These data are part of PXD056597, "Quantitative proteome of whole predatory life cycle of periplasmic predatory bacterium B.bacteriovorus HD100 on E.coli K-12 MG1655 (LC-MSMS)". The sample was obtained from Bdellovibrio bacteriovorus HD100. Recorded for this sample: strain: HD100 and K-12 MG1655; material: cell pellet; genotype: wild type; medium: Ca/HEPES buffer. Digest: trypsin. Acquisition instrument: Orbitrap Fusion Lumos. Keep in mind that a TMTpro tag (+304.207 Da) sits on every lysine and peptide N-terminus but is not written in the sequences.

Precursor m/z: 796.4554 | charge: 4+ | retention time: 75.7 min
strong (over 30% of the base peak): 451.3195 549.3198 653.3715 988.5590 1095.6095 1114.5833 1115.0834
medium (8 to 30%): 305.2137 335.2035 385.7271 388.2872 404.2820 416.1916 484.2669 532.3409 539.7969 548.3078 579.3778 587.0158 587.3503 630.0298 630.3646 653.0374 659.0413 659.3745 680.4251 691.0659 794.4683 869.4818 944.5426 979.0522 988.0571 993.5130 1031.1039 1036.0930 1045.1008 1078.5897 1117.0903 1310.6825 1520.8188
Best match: GLGHTGGTLDKLESIPGFNTQK (confident)
Modifications: only the fixed ones | Chemical formula: C123[13C]21H235N31[15N]6O42 | Monoisotopic mass: 3181.7917 Da | Precursor mass error: +0.2 ppm | Bonds covered: 12 of 21 | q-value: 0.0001 | Species: Bdellovibrio bacteriovorus | Order taken from the database: G1-G3, G6-K11, P16-F18
Labelled peaks:
305.2137	cleaved tag
335.2035	b4²⁺
385.7271	b5²⁺
416.1916	internal PGFN
451.3195	y1
484.2669	b8-H2O²⁺
532.3409	b3
539.7969	y7-NH3²⁺
548.3078	y7²⁺
549.3198	b11³⁺
579.3778	y2
587.0158	b12³⁺
587.3503	b12³⁺ isotope
630.0298	b13³⁺
630.3646	b13³⁺ isotope
659.0413	b14³⁺
659.3745	b14³⁺ isotope
680.4251	y3
794.4683	y4
944.5426	b13²⁺
979.0522	b14-H2O²⁺
988.0571	b14²⁺
988.5590	b14²⁺ isotope
1036.0930	b15-NH3²⁺
1078.5897	y7-NH3
1095.6095	y7
1520.8188	y11-NH3